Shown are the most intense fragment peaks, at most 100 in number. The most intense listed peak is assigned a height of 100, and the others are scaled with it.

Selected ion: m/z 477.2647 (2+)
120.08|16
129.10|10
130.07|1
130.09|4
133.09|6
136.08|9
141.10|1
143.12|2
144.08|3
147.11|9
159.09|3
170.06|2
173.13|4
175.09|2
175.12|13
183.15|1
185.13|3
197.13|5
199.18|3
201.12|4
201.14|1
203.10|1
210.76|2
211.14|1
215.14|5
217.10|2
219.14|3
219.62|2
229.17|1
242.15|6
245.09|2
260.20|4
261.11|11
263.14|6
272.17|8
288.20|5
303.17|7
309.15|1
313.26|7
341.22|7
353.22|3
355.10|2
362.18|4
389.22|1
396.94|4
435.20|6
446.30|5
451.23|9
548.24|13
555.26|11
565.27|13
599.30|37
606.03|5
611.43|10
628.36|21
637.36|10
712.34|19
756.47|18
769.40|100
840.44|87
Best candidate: LAGLFNYR [very high]
PTMs: none
Formula: C45H68N12O11
Calculated mass: 952.5131 Da
Bonds covered: 5 of 7
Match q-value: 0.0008
Taxon: Chlamydomonas reinhardtii
Observed mass: 952.515 Da
Annotation: 175.12 (y1); 599.30 (y4); 769.40 (y6); 840.44 (y7); 185.13 (b2); 242.15 (b3); 435.20 (y3-NH3); 389.22 (internal AGLF); 120.08 (F immonium); 136.08 (Y immonium)

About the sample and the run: The sample under study is from Chlamydomonas reinhardtii. The sample: material: cells, membrane-enriched pellet; treatment: control (UV-B blocked); time: 16 h; medium: High Salt Medium. The proteins were cleaved with trypsin. The peptides were measured on Q Exactive HF.